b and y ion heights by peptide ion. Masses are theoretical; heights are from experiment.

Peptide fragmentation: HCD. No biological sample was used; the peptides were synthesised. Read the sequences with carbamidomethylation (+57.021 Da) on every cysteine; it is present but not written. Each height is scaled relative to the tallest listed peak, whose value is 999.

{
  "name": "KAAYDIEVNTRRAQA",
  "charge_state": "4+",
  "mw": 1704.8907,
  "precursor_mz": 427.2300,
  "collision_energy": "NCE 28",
  "mass_to_charge": [200.139,201.122,271.176,275.137,408.725,421.223,434.240,458.260,522.781,549.267,579.323,636.836,662.351],
  "i": [13,55,37,21,85,20,94,396,999,380,184,42,46],
  "ion": ["b2","y5^3","b3","b5^2","y7^2","b11^3","b4","y8^2","y9^2","b5","y10^2","y11^2","b6"]
}

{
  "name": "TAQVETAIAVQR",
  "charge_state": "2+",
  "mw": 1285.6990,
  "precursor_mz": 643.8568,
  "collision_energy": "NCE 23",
  "mass_to_charge": [173.092,175.119,301.151,303.178,379.730,400.219,402.246,444.251,473.283,529.262,557.814,586.367,593.333,630.309,657.404,701.346,758.452,814.430,885.468,887.495,984.536,986.563,1112.595,1114.621],
  "i": [184,81,682,236,9,449,266,14,630,262,700,449,51,103,411,151,668,129,84,999,43,673,10,88],
  "ion": ["b2","y1","b3","y2","y7^2","b4","y3","y8^2","y4","b5","y10^2","y5","y11^2","b6","y6","b7","y7","b8","b9","y8","b10","y9","b11","y10"]
}

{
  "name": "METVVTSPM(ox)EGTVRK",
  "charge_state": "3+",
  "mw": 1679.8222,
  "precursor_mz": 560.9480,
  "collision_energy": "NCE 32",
  "mass_to_charge": [147.113,261.090,303.214,362.138,418.718,467.245,503.330,510.761,560.352,561.285,610.819,660.353,689.394,710.877,775.398,836.429,933.482,1020.514,1121.562,1220.630],
  "i": [63,681,26,264,21,999,45,417,218,713,754,193,204,400,118,112,490,251,294,131],
  "ion": ["y1","b2","y2","b3","y7^2","y8^2","y4","y9^2","y5","y10^2","y11^2","y12^2","y6","y13^2","y14^2","y7","y8","y9","y10","y11"]
}

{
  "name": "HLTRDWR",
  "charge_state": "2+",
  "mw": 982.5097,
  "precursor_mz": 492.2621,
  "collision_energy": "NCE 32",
  "mass_to_charge": [175.119,251.150,361.198,623.326],
  "i": [139,88,999,741],
  "ion": ["y1","b2","y2","b5"]
}

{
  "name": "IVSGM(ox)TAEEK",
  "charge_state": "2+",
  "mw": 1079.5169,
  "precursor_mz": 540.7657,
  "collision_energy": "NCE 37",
  "mass_to_charge": [147.113,213.160,276.155,405.198,476.235,577.283,676.333,724.318,781.340,805.376,868.372,967.440],
  "i": [199,465,169,168,244,249,48,67,119,397,999,116],
  "ion": ["y1","b2","y2","y3","y4","y5","b7","y6","y7","b8","y8","y9"]
}

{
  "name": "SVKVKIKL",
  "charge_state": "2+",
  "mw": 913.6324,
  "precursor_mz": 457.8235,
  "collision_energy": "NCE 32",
  "mass_to_charge": [132.102,187.108,260.197,315.203,328.229,364.773,373.281,392.276,414.307,501.376,542.366,600.444,655.450,728.539,783.545,827.608],
  "i": [155,325,517,80,12,696,199,405,31,399,89,627,206,999,18,10],
  "ion": ["y1","b2","y2","b3","b6^2","y6^2","y3","b7^2","y7^2","y4","b5","y5","b6","y6","b7","y7"]
}

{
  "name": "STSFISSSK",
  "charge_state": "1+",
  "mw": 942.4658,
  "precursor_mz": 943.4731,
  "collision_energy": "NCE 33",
  "mass_to_charge": [147.113,189.087,234.145,276.119,321.177,408.209,423.187,521.293,536.271,623.304,668.361,710.336,755.393,856.441],
  "i": [70,106,161,167,320,999,317,357,120,61,148,14,162,46],
  "ion": ["y1","b2","y2","b3","y3","y4","b4","y5","b5","b6","y6","b7","y7","y8"]
}

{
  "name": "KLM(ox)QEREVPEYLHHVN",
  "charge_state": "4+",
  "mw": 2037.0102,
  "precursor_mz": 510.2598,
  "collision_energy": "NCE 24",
  "mass_to_charge": [133.061,232.129,253.627,310.169,369.188,391.701,466.237,504.749,506.247,515.771,564.298,599.618,602.970,619.331,628.819,635.993,637.312,710.350,782.394,835.422],
  "i": [202,32,13,19,17,53,18,29,999,77,28,23,181,41,216,147,55,120,21,69],
  "ion": ["y1","y2","y4^2","y5^2","y3","y6^2","b7^2","y8^2","y4","b8^2","b9^2","y14^3","b14^3","y5","b10^2","b15^3","y15^3","b11^2","y6","b13^2"]
}

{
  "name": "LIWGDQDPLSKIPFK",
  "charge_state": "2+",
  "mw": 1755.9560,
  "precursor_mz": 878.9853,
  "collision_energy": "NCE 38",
  "mass_to_charge": [147.113,227.175,294.181,391.234,504.318,632.413,719.445,929.582,1044.609,1344.716,1530.795],
  "i": [259,214,311,999,203,44,88,328,64,70,47],
  "ion": ["y1","b2","y2","y3","y4","y5","y6","y8","y9","y12","y13"]
}

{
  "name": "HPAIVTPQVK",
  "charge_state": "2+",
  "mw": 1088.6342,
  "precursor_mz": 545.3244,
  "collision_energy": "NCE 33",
  "mass_to_charge": [147.113,235.119,246.181,306.156,471.293,476.795,572.340,619.356,671.409,784.493,855.530,952.583],
  "i": [716,999,250,73,537,519,206,211,187,271,336,426],
  "ion": ["y1","b2","y2","b3","y4","y9^2","y5","b6","y6","y7","y8","y9"]
}

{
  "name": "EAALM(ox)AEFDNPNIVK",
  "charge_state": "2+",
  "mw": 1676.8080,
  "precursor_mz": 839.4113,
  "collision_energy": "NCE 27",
  "mass_to_charge": [147.113,201.087,246.181,272.124,359.265,385.208,532.244,570.361,603.281,647.311,684.404,703.853,732.323,739.371,774.890,799.431,879.392,946.499,1075.542,1108.462,1146.579,1293.614,1406.698,1432.641,1477.736],
  "i": [205,129,288,417,33,164,171,332,109,141,287,251,47,50,46,257,41,528,478,41,999,588,47,43,43],
  "ion": ["y1","b2","y2","b3","y3","b4","b5","y5","b6","y11^2","y6","y12^2","b7","y13^2","y14^2","y7","b8","y8","y9","b10","y10","y11","y12","b13","y13"]
}

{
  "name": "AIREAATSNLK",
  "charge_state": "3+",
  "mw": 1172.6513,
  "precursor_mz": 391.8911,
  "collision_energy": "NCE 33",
  "mass_to_charge": [147.113,171.118,185.128,235.640,260.197,271.158,281.663,341.230,374.240,461.272,470.272,495.272,541.309,551.814,562.320,612.346,633.357],
  "i": [999,31,127,45,654,31,33,361,195,685,609,189,809,120,632,376,149],
  "ion": ["y1","b3^2","b2","b4^2","y2","b5^2","y5^2","b3","y3","y4","b4","y9^2","b5","y10^2","y5","b6","y6"]
}

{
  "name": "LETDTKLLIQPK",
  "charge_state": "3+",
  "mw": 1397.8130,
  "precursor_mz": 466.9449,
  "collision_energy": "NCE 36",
  "mass_to_charge": [147.113,243.134,243.158,244.166,344.182,372.224,420.289,459.209,470.813,485.308,528.327,578.850,598.392,643.372,688.351,711.476,801.435,839.571,914.519,940.619,1055.646],
  "i": [147,188,7,999,16,88,45,8,63,146,20,56,261,33,50,367,58,60,22,50,22],
  "ion": ["y1","b2","y4^2","y2","b3","y3","y7^2","b4","y8^2","y4","y9^2","y10^2","y5","y11^2","b6","y6","b7","y7","b8","y8","y9"]
}

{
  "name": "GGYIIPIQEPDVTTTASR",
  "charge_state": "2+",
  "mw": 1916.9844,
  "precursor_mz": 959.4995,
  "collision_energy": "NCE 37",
  "mass_to_charge": [115.050,175.119,262.151,278.114,333.188,391.198,434.236,474.243,504.282,535.283,601.334,636.331,659.336,707.862,735.400,850.427,947.479,1076.522,1204.580,1317.664,1414.717,1527.801],
  "i": [3,62,22,999,32,334,39,25,12,48,11,95,3,11,354,26,498,116,107,41,587,28],
  "ion": ["b2","y1","y2","b3","y3","b4","y4","y9^2","b5","y5","b6","y6","y12^2","y13^2","y7","y8","y9","y10","y11","y12","y13","y14"]
}